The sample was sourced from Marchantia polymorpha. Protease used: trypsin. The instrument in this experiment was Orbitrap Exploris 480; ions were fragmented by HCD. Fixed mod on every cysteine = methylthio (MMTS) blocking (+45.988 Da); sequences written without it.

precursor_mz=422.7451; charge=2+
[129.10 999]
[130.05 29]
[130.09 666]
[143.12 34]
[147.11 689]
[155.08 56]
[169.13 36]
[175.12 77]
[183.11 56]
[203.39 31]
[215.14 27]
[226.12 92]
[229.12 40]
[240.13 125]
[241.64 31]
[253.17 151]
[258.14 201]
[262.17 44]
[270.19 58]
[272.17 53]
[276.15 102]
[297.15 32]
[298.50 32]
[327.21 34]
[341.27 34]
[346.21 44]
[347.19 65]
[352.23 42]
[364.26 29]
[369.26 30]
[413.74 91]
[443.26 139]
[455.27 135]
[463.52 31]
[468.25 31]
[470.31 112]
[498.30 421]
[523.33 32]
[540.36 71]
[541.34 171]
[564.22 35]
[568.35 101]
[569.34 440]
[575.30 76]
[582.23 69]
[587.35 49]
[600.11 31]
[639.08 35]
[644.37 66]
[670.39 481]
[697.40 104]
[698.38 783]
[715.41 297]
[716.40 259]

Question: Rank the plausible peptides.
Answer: LRVEAEK
Estimated probability: 98%
Other candidates: -

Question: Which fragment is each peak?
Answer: 129.10 -> y1-H2O, 130.09 -> y1-NH3, 147.11 -> y1, 229.12 -> internal VE, 253.17 -> b2-NH3, 258.14 -> y2-H2O, 270.19 -> b2, 276.15 -> y2, 341.27 -> a3, 347.19 -> y3, 352.23 -> b3-NH3, 369.26 -> b3, 413.74 -> precursor-H2O++, 470.31 -> a4, 498.30 -> b4, 541.34 -> a5, 569.34 -> b5, 575.30 -> y5, 670.39 -> a6, 698.38 -> b6

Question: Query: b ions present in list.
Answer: b2, b3, b4, b5 and b6.

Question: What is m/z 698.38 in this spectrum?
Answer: Assignment for m/z 698.38: b6, i.e. the first 6 residues (LRVEAE), charge 1+.

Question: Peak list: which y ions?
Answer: y1, y2, y3 and y5.